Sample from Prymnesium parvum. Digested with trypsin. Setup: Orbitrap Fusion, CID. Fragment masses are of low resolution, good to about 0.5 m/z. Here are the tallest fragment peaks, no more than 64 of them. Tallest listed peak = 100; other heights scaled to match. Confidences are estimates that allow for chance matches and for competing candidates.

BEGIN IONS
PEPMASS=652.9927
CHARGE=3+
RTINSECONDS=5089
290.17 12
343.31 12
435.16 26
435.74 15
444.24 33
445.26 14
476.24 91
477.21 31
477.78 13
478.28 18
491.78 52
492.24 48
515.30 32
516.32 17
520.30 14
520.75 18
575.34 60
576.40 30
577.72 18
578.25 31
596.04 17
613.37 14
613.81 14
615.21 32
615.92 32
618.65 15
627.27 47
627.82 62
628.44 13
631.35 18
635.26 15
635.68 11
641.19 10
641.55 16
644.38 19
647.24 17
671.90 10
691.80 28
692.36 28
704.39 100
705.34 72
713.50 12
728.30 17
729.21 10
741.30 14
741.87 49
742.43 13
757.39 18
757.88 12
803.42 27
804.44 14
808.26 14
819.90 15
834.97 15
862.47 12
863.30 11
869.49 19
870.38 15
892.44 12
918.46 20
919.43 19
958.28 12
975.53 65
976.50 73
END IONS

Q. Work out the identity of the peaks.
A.
- 290.17: y(2) +DR
- 476.24: y(3) +W
- 575.34: y(4) +V
- 704.39: y(5) +E
- 803.42: y(6) +V
- 918.46: y(7) +D
- 975.53: y(8) +G
- 869.49: b(8)
- 491.78: b(9)++ +L
- 520.30: b(10)++ +G
- 578.25: b(11)++ +D
- 627.82: b(12)++ +V
- 691.80: b(13)++ +E
- 647.24: p-H2O+++
- 477.21: y(3) isotope
- 576.40: y(4) isotope
- 804.44: y(6) isotope

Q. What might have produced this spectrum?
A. LSTRPENALGDVEVWDR [secure]

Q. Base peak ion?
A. The annotation at m/z 704.39 is y(5), which stands for the last 5 residues (EVWDR), charge 1+.

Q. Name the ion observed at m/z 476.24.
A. At m/z 476.24: y(3), corresponding to the last 3 residues (WDR), charge 1+.